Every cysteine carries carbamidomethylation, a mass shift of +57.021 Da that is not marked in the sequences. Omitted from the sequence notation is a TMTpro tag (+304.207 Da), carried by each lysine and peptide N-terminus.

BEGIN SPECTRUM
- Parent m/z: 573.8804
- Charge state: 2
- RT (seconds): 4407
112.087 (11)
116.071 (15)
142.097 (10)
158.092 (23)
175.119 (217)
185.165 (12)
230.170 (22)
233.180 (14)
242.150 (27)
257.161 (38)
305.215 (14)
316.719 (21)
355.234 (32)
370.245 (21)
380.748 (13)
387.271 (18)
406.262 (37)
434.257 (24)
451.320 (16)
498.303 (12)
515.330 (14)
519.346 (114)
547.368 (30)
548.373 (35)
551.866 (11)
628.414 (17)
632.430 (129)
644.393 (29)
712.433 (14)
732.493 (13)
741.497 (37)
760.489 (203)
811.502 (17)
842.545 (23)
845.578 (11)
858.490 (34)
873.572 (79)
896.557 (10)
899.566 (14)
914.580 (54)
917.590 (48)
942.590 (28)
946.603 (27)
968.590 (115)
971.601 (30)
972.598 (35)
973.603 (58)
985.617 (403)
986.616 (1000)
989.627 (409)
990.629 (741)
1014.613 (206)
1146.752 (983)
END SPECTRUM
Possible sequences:
* TLLQLVR	0.99
Chemical formula: C46[13C]7H96N12[15N]2O13
Error: +0.5 ppm
Backbone bonds with an ion: 6 of 6
Protein: NADH dehydrogenase [ubiquinone] 1 beta subcomplex subunit 1 (Ndufb1, P0DN35)
Location: 2-8
Measured neutral mass: 1145.746 Da
Residues whose order the peaks leave open: none
Peak labels: 112.087 = imm. R-NH3, 158.092 = y1-NH3, 175.119 = y1, 257.161 = y2-NH3, 305.215 = intact tag, 370.245 = y3-NH3, 387.271 = y3, 406.262 = b1, 498.303 = y4-NH3, 515.330 = y4, 519.346 = b2, 628.414 = y5, 632.430 = b3, 732.493 = a4, 741.497 = y6, 760.489 = b4, 845.578 = a5, 873.572 = b5, 1146.752 = p

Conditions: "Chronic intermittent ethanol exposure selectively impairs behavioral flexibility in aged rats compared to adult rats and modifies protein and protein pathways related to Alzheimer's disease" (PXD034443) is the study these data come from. The sample originates from Rattus norvegicus. Sample details: material: hippocampus; time: aged (70 weeks old at start); tmt mix: ethanol gavage and water gavage rats; fraction: 20. Digest: trypsin. Run on Q Exactive HF.